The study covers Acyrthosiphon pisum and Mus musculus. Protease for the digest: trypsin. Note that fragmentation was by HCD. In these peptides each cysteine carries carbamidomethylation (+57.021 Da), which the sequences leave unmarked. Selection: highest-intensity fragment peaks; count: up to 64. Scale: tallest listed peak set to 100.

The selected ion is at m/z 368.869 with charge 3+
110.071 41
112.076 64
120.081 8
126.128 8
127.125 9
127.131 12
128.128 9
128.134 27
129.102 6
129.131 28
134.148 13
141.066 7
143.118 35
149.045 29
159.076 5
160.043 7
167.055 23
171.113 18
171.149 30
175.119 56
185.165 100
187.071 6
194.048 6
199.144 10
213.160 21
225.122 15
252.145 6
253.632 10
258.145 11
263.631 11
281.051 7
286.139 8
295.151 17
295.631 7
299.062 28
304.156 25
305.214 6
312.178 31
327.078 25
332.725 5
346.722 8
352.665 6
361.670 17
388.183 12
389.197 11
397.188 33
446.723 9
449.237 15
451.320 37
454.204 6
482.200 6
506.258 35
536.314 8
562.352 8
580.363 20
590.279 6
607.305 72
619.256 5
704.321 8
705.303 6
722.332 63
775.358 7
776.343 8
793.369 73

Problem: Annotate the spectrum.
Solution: y1 +R (175.119) | y2 +H (312.178) | y3 +H (449.237) | y3^2 (225.122) | y4 +G (506.258) | y4^2 (253.632) | y5 +T (607.305) | y5^2 (304.156) | y6 +D (722.332) | y6^2 (361.670) | y7 +A (793.369) | y7^2 (397.188) | y8^2 +V (446.723) | b2 +LV (213.160) | y2-NH3 (295.151) | y5-NH3 (590.279) | y6-H2O (704.321) | y6-NH3 (705.303) | y6-H2O^2 (352.665) | y7-H2O (775.358) | y7-NH3 (776.343) | y7-H2O^2 (388.183) | a2 (185.165) | internal TG-H2O (141.066) | internal VA-CO (143.118) | internal TG (159.076) | internal VA (171.113) | internal VV-CO (171.149) | internal AD (187.071) | internal VV (199.144) | internal VAD (286.139) | H immonium (110.071)

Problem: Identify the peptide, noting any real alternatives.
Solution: LVVADTGHHR
ID confidence: confident

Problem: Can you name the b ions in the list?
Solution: b2.

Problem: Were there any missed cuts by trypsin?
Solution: None present.

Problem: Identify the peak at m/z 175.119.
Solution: Identity of m/z 175.119: y1 - the last residue (R), charge 1+.

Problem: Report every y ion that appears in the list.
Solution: y1, y2, y3, y4, y5, y6, y7 and y8.